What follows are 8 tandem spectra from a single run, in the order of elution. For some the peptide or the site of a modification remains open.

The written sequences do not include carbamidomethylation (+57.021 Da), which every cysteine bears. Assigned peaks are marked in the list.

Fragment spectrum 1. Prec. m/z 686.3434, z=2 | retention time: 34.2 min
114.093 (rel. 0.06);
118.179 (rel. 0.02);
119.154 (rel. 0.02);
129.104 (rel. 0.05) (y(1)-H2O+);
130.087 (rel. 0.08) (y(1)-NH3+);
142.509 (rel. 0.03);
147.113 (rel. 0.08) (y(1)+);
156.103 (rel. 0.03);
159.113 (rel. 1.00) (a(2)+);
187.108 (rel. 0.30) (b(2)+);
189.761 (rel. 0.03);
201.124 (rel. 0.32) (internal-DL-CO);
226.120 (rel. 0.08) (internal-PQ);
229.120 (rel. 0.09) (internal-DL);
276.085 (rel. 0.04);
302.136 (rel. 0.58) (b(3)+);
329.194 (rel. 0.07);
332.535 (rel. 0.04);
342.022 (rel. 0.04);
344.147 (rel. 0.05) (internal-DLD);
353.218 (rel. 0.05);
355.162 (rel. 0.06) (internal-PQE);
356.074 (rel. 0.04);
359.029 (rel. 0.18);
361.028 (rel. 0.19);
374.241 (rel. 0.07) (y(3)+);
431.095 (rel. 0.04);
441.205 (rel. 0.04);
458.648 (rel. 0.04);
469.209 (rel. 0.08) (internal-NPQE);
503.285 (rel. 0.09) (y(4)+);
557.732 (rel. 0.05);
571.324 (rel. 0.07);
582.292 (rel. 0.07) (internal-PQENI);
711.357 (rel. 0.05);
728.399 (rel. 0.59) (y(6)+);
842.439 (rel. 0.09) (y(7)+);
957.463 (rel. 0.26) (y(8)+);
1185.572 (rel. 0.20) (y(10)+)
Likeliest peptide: SVDLDNPQENIK
Confidence in the match: firm
Share of listed intensity explained: 79%; Species: Homo sapiens

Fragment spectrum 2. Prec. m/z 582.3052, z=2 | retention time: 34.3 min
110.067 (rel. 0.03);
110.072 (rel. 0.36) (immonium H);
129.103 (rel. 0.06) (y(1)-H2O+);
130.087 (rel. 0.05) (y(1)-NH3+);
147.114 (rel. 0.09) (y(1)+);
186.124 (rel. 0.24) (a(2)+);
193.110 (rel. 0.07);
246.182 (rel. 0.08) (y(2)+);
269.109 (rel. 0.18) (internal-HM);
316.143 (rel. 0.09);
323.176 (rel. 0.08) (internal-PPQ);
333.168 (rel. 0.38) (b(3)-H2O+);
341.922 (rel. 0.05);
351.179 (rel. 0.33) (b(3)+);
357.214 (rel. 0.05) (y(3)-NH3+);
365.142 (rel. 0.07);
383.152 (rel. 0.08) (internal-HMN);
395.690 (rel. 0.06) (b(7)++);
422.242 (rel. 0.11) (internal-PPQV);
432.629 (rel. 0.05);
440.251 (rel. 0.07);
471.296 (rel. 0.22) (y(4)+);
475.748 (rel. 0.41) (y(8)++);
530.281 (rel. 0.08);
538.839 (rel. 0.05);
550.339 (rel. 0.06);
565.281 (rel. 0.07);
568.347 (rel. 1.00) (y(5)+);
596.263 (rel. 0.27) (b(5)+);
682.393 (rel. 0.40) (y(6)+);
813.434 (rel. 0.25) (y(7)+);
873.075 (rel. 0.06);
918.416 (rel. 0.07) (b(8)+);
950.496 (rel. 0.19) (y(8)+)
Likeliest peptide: NVHMNPPQVK
Confidence in the match: firm
Share of listed intensity explained: 87%

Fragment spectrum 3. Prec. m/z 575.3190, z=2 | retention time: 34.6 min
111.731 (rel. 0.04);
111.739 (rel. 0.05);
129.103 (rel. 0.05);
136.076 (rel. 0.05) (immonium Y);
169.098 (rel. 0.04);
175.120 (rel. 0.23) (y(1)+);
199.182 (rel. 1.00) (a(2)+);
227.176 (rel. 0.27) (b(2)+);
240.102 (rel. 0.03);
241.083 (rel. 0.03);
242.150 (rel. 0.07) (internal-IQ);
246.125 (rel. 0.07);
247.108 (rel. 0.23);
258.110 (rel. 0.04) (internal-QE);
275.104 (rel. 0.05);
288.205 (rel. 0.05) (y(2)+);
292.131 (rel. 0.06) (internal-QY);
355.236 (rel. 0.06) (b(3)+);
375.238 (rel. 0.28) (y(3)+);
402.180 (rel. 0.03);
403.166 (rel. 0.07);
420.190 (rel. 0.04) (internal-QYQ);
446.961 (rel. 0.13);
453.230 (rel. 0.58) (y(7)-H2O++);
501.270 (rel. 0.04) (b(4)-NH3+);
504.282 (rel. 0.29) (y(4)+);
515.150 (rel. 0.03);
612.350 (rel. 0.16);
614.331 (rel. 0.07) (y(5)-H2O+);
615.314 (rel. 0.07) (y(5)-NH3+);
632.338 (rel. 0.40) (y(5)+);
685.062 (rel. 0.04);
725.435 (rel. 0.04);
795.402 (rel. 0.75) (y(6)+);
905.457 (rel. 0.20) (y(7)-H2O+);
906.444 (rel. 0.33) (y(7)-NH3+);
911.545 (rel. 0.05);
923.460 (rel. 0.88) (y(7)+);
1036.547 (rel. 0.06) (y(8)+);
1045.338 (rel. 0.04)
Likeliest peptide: IIQYQESLR
Confidence in the match: firm
Share of listed intensity explained: 83%

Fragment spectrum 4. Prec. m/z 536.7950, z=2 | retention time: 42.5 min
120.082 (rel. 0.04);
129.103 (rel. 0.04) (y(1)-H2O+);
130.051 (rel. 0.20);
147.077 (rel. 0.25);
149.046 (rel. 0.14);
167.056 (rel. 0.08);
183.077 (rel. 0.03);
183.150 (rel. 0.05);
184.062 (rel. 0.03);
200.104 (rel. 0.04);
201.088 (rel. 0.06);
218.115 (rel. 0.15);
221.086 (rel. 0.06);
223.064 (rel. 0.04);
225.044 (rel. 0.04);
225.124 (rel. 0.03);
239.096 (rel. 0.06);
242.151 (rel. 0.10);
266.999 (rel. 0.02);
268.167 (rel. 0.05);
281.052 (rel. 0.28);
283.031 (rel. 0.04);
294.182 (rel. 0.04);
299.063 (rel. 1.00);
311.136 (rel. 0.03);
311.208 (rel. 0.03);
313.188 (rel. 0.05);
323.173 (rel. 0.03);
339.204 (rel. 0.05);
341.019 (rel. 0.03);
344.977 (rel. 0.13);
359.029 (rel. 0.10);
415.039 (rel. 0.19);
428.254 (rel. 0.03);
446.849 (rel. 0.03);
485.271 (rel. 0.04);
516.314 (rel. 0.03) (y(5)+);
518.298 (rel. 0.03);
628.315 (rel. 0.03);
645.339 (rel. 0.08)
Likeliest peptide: (+43.01)-RIDEGLQAK
Confidence in the match: tentative

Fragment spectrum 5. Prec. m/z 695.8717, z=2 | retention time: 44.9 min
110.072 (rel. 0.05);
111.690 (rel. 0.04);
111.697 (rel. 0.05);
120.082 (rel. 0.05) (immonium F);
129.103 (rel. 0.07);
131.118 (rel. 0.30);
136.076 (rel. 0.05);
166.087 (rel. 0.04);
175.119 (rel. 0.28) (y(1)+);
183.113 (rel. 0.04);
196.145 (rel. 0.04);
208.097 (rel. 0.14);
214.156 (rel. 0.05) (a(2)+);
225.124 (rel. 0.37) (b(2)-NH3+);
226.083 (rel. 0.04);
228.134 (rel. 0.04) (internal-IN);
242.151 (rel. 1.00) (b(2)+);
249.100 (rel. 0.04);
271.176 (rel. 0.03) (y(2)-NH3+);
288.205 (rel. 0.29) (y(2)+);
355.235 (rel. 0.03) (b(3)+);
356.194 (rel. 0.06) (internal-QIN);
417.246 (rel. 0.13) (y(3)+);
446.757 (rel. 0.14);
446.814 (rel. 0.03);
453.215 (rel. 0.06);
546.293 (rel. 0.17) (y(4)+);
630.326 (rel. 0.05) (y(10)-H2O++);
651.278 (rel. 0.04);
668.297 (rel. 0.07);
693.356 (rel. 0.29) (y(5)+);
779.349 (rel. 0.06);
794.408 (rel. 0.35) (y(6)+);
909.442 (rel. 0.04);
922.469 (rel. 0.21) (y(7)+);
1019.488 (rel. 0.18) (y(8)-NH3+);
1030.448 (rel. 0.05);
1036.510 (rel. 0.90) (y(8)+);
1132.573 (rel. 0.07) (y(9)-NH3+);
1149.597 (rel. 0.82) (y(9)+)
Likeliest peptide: LQINQTFEELR
Confidence in the match: firm
Share of listed intensity explained: 79%

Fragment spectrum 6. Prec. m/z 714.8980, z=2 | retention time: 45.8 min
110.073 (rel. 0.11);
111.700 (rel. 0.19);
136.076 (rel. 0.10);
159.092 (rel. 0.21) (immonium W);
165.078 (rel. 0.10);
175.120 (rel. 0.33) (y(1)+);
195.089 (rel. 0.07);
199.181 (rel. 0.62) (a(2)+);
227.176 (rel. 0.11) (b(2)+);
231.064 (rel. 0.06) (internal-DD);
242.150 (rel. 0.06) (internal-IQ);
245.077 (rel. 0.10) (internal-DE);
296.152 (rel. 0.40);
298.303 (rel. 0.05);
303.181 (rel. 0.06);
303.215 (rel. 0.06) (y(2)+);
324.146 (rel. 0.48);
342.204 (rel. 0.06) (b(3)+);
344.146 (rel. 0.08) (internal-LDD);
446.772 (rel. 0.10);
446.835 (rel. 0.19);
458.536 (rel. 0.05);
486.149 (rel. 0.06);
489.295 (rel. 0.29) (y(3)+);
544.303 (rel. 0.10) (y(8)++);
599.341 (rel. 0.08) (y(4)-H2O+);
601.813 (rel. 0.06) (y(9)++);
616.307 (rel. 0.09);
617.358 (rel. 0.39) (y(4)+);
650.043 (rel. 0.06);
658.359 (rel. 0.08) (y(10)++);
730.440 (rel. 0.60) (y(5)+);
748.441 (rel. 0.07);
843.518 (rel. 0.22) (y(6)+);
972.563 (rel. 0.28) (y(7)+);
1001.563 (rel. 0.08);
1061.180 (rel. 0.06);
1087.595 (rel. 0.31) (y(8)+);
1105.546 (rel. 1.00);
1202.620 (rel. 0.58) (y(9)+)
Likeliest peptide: ILDDELIQWKR
Confidence in the match: firm
Share of listed intensity explained: 59%

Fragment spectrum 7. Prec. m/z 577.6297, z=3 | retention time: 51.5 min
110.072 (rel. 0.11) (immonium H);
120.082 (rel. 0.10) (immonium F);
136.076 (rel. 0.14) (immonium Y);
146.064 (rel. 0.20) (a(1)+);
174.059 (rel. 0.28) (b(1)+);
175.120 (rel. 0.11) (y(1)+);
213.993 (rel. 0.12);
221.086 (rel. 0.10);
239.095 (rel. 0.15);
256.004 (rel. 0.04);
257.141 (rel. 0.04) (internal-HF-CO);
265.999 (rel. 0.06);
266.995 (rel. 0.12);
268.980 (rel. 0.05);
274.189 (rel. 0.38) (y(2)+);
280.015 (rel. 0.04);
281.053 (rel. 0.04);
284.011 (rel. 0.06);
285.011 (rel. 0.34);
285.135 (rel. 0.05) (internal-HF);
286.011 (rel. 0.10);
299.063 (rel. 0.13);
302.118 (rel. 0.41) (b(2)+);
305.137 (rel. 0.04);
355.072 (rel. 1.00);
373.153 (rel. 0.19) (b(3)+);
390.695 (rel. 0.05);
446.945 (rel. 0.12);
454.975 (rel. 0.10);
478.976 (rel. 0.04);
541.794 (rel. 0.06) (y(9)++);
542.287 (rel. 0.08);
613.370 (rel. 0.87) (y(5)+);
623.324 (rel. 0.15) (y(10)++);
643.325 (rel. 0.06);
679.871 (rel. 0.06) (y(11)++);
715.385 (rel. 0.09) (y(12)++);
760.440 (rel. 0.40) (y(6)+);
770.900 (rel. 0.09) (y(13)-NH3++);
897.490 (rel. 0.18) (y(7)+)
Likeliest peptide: (+42.01)-MQALYGQHFPIEVR
Confidence in the match: firm
Share of listed intensity explained: 58%; Species: Homo sapiens

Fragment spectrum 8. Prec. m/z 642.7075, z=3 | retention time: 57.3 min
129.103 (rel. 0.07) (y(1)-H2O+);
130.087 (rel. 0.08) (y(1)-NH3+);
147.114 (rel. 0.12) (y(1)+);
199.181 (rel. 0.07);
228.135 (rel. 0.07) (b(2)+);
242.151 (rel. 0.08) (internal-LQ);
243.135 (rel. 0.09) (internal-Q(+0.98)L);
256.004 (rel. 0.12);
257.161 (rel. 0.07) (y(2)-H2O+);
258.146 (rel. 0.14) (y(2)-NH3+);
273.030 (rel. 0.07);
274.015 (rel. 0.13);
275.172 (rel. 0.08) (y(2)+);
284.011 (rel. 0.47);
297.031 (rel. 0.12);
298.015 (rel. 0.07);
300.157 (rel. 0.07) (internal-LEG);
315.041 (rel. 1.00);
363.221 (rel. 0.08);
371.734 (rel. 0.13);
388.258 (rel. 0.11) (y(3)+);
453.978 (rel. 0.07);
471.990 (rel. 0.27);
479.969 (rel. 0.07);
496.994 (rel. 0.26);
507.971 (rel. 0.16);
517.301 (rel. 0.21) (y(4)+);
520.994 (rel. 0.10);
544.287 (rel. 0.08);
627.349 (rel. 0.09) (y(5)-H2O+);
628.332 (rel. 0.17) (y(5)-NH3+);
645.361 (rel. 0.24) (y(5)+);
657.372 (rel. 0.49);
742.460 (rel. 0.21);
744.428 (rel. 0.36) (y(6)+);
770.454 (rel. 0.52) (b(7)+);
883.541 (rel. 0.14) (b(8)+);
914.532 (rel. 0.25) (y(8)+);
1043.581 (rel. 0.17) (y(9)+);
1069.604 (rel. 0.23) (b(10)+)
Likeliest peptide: NIKATQ(+0.98)LLEGLVQELQK
Confidence in the match: fair
Runners-up: N(+0.98)IKATQLLEGLVQELQK [speculative]
Same sequence; the site is what is uncertain.
Species: Homo sapiens

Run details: Sample from Homo sapiens. Fragment ions were generated by HCD.